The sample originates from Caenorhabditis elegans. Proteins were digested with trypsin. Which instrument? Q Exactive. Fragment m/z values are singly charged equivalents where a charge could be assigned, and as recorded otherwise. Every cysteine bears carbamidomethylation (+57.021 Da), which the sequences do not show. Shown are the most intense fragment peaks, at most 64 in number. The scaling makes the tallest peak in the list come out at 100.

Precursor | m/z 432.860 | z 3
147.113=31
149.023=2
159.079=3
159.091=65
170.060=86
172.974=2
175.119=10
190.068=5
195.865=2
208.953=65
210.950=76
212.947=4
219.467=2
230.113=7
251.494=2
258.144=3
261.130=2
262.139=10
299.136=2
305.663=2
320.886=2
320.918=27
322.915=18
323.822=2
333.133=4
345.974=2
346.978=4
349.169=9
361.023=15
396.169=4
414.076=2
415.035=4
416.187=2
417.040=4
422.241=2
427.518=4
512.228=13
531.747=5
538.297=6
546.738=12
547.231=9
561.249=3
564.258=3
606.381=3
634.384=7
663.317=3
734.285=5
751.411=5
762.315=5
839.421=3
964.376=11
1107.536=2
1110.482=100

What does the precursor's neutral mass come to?
It comes to 1295.558 Da, via (m/z − 1.00728) × 3.

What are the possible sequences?
WSGRDMTNSDK
Conf.: very strong, 99%
Other possibilities: none

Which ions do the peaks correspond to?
{"147.113": "y1", "159.091": "imm(W)", "262.139": "y2", "349.169": "y3", "416.187": "internal SGRD", "512.228": "y9(2+)", "546.738": "y10-H2O(2+)", "547.231": "y5-NH3", "564.258": "y5", "1110.482": "y10"}

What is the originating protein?
Conserved secreted protein (stha-3, Q9XWS6), residues 136 to 146.

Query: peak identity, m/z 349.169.
m/z 349.169 is identified as y3, representing the last 3 residues (SDK), charge 1+.